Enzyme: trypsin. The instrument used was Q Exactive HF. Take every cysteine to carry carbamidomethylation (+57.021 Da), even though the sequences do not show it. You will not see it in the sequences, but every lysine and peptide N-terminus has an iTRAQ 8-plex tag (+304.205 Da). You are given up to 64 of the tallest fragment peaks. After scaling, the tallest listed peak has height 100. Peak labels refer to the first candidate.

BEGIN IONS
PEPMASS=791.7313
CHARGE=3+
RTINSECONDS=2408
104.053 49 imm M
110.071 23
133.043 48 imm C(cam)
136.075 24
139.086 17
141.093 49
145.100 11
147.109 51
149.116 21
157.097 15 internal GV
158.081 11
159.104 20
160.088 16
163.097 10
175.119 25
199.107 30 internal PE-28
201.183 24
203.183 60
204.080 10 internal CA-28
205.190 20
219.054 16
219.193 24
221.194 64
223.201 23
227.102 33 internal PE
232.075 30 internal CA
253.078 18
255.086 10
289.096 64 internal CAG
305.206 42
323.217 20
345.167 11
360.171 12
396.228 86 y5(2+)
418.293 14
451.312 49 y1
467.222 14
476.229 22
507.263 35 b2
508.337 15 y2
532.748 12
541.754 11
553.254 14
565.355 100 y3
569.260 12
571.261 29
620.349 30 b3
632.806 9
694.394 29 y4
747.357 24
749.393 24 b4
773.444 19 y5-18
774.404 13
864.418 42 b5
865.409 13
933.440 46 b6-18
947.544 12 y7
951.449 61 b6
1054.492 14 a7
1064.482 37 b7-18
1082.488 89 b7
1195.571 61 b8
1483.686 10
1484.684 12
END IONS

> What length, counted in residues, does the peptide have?
17 residues.

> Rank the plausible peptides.
SDIEDSMICAGVPEGGK (99%)

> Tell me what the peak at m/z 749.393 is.
m/z 749.393 is b4: the first 4 residues (SDIE), charge 1+.

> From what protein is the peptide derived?
Trypsin (C7M84_012957, A0A3R7M720), residues 196 to 212; the same sequence is also encoded elsewhere (other genes: 10).

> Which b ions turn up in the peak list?
b2, b3, b4, b5, b6, b7 and b8.

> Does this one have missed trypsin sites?
No site was missed.